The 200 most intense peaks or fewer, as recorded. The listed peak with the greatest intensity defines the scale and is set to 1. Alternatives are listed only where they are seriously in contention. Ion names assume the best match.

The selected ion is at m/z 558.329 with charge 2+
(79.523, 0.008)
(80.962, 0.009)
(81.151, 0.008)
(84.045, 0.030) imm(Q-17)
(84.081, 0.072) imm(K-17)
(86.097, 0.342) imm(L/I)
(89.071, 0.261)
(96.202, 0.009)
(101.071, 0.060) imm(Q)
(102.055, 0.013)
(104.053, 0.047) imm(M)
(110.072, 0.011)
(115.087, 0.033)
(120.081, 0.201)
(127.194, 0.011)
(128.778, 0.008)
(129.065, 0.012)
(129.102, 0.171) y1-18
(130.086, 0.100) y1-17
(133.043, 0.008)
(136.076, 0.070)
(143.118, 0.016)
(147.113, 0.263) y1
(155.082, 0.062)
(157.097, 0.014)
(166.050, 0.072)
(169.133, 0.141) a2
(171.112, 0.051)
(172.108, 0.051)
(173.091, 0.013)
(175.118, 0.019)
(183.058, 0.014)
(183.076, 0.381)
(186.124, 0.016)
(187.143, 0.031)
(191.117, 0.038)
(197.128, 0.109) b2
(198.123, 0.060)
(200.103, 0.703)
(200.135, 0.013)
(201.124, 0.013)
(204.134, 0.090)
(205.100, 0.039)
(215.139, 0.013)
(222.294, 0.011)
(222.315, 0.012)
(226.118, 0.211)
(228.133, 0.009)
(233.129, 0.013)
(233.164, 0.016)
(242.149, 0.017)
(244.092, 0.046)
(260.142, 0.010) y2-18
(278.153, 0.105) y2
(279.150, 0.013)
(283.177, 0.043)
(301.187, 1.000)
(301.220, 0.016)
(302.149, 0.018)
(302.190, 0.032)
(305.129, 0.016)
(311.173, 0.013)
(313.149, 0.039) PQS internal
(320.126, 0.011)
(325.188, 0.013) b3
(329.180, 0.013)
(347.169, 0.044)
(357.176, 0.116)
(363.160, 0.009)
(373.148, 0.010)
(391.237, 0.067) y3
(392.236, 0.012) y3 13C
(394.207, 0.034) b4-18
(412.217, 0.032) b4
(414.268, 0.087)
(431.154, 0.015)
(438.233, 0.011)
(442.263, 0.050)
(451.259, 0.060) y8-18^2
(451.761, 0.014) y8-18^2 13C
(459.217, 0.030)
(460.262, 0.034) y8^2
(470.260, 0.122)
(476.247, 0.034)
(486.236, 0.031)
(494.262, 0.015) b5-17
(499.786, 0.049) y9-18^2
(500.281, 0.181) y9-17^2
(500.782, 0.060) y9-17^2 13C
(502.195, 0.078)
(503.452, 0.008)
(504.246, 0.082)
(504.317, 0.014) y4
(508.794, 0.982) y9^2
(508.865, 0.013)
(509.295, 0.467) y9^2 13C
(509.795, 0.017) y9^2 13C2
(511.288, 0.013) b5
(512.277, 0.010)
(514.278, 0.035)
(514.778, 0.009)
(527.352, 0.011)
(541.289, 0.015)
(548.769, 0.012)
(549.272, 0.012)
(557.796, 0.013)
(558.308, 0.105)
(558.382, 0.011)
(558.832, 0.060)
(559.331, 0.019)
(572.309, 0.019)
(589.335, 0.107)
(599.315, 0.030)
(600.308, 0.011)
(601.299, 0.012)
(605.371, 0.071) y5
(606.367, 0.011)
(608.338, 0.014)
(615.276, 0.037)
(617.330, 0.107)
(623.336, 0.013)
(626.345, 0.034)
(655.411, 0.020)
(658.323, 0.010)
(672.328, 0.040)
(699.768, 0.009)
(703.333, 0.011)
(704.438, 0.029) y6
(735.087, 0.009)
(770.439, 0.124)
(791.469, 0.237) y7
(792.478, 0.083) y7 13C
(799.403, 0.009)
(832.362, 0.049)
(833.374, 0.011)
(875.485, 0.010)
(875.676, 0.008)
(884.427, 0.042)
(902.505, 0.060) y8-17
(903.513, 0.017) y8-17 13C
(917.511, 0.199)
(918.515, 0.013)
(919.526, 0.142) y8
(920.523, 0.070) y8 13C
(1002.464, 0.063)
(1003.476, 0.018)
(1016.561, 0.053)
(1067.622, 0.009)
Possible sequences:
* VPQSVTILMK (very strong, 99%)
Mods: none | Elemental formula: C50H90N12O14S | Calculated monoisotopic mass: 1114.6420 Da | Share of listed intensity explained: 41% | Backbone bonds with an ion: 9 of 9 | Protein: Chaperonin (PSYICH_LOCUS12621, A0A9P0D070) | Species: Psylliodes chrysocephalus | Neutral mass: 1114.643 Da | Order not shown by the fragments: none
Likely co-fragmented peptide: IGLC[+57.0215]AYSGFK, 2+, precursor 558.28. Ions: 171.112 b2, 438.233 y4, 601.299 y5, 832.362 y7, 1002.464 y9

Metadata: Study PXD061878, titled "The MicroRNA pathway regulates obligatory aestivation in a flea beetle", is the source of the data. The sample was sourced from Psylliodes chrysocephalus. Conditions of this sample: material: whole body, adult females (pool of 4). Cleavage enzyme: trypsin. Instrument: Q Exactive (fragmentation by HCD).